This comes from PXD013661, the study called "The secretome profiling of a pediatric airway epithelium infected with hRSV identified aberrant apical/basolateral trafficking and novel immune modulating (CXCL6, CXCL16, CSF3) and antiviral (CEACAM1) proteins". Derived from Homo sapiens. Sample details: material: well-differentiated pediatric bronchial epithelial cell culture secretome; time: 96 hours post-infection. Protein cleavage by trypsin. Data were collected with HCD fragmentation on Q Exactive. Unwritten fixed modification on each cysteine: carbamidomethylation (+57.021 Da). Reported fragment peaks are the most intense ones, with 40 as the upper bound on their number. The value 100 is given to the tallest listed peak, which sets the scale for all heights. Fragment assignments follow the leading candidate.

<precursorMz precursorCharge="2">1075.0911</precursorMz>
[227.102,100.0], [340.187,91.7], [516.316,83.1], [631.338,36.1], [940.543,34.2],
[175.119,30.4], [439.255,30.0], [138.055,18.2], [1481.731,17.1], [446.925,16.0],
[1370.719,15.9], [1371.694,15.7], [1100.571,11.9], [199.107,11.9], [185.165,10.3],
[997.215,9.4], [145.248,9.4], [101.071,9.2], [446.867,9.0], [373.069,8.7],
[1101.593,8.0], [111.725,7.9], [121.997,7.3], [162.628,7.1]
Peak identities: Q immonium (101.071), y1 (175.119), a2 (185.165), internal PE-CO (199.107), internal PE (227.102), internal LPE (340.187), b4 (439.255), y4 (516.316), y5 (631.338), y8 (940.543), y9 (1100.571), y12 (1370.719), y13-NH3 (1481.731)
Peptide matches:
- VLPELVQGNVCPLVN(+0.98)EVLR - strong
PTMs: deamidation on N15; Monoisotopic mass: 2148.1613 Da; Error: +3.0 ppm; Share of listed intensity explained: 80%; Bonds covered: 7 of 18; From protein: BPI fold-containing family A member 1 (BPIFA1, Q9NP55); Residues: 214-232; Organism: Homo sapiens; Neutral mass: 2148.168 Da; Residues whose order the peaks leave open: V1-E4, L5-Q7, G8-V10, P12-V14, E16-L18